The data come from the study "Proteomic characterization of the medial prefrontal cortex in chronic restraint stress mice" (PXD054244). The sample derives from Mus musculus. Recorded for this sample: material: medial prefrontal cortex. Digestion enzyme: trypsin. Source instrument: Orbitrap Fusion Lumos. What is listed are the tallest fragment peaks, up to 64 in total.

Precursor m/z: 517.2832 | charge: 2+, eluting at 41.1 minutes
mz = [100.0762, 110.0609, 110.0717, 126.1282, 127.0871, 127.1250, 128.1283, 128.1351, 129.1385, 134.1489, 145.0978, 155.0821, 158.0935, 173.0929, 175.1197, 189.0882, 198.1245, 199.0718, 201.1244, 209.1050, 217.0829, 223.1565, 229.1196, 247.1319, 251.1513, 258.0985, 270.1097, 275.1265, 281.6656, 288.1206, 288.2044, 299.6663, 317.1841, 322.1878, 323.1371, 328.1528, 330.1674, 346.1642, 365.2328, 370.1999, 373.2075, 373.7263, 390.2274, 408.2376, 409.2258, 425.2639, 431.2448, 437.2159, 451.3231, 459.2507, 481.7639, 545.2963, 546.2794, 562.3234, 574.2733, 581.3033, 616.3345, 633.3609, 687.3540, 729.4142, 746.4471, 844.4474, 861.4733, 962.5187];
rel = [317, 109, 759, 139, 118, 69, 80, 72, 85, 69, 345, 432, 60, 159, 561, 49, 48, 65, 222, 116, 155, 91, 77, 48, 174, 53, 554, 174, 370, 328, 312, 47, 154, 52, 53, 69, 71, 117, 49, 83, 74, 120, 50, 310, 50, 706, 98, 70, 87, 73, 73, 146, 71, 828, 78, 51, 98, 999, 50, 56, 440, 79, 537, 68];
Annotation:
m/z 175.1197: y1 +R
m/z 288.2044: y2 +L
m/z 425.2639: y3 +H
m/z 562.3234: y4 +H
m/z 281.6656: y4++
m/z 633.3609: y5 +A
m/z 317.1841: y5++
m/z 746.4471: y6 +L
m/z 373.7263: y6++
m/z 861.4733: y7 +D
m/z 431.2448: y7++
m/z 962.5187: y8 +T
m/z 481.7639: y8++
m/z 173.0929: b2 +AT
m/z 288.1206: b3 +D
m/z 158.0935: y1-NH3
m/z 408.2376: y3-NH3
m/z 545.2963: y4-NH3
m/z 616.3345: y5-NH3
m/z 729.4142: y6-NH3
m/z 844.4474: y7-NH3
m/z 155.0821: b2-H2O
m/z 270.1097: b3-H2O
m/z 145.0978: a2
m/z 189.0882: int TD-CO
m/z 199.0718: int TD-H2O
m/z 201.1244: int DL-CO
m/z 209.1050: int AH
m/z 217.0829: int TD
m/z 223.1565: int HL-CO
m/z 229.1196: int DL
m/z 247.1319: int HH-CO
m/z 251.1513: int HL
m/z 275.1265: int HH
m/z 322.1878: int LAH
m/z 330.1674: int TDL
m/z 346.1642: int AHH
m/z 437.2159: int DLAH
m/z 459.2507: int LAHH
m/z 110.0717: Imm-H
Candidate: ATDLAHHLR (prob. 99%)
Formula: C44H72N16O13 | Intensity explained: 84% | Bonds covered: 8 of 8 | Measured neutral mass: 1032.552 Da | Specificity: one end was not made by the enzyme | Order not shown by the fragments: none